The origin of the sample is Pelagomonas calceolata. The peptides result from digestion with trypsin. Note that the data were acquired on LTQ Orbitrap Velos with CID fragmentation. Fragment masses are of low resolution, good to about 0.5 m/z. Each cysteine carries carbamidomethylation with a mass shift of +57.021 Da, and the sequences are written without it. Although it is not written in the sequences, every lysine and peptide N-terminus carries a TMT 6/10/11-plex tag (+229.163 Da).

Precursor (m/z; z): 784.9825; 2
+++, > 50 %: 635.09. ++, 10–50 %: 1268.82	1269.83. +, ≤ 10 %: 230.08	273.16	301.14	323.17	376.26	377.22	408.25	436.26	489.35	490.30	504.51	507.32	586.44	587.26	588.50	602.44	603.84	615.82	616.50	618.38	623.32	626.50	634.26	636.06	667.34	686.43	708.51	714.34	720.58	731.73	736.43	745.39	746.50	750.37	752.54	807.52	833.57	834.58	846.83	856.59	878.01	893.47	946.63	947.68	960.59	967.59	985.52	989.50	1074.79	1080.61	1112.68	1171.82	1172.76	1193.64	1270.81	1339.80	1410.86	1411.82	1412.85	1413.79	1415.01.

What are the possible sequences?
{"APPQLACLLK": "very high, 99%"}

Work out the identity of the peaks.
* 635.09 = y9++
* 1268.82 = y9
* 1269.83 = y9 M+1
* 376.26 = y1
* 301.14 = b1
* 833.57 = y5
* 489.35 = y2
* 586.44 = y8++
* 946.63 = y6
* 602.44 = y3
* 273.16 = a1
* 834.58 = y5 M+1
* 736.43 = b5
* 1171.82 = y8
* 745.39 = y4-NH3
* 947.68 = y6 M+1
* 1074.79 = y7
* 1172.76 = y8 M+1
* 623.32 = b4
* 1193.64 = b9
* 708.51 = a5
* 1080.61 = b8
* 377.22 = y1 M+1
* 490.30 = y2 M+1
* 807.52 = b6
* 746.50 = y4-NH3 M+1